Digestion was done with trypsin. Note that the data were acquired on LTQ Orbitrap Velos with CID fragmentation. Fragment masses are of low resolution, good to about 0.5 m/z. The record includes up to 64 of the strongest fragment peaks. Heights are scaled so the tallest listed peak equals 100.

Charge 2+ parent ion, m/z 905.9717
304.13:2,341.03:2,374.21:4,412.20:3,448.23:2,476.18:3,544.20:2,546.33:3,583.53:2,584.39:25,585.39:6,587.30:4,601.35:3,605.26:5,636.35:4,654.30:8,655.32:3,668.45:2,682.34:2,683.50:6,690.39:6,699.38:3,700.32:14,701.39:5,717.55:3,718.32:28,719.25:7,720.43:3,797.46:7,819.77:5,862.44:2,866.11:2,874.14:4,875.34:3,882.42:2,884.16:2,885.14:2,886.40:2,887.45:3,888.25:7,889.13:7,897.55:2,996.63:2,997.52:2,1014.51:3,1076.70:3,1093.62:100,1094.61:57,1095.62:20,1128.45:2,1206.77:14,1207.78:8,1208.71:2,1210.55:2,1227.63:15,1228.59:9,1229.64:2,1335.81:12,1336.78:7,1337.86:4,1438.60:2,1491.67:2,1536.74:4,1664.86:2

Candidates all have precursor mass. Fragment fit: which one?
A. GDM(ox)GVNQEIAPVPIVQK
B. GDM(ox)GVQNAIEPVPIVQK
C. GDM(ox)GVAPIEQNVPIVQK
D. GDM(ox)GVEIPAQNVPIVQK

D, which is GDM(ox)GVEIPAQNVPIVQK.

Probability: 99%
What each peak is: {"374.21": "y3", "448.23": "a5", "476.18": "b5", "584.39": "y5", "585.39": "y5+i", "587.30": "b6-H2O", "605.26": "b6", "683.50": "y6", "690.39": "a7", "700.32": "b7-H2O", "701.39": "b7-H2O+i", "718.32": "b7", "719.25": "b7+i", "886.40": "b9", "996.63": "y9", "1014.51": "b10", "1076.70": "y10-NH3", "1093.62": "y10", "1094.61": "y10+i", "1128.45": "b11", "1206.77": "y11", "1207.78": "y11+i", "1210.55": "b12-NH3", "1227.63": "b12", "1228.59": "b12+i", "1335.81": "y12", "1336.78": "y12+i", "1536.74": "b15", "1664.86": "b16"}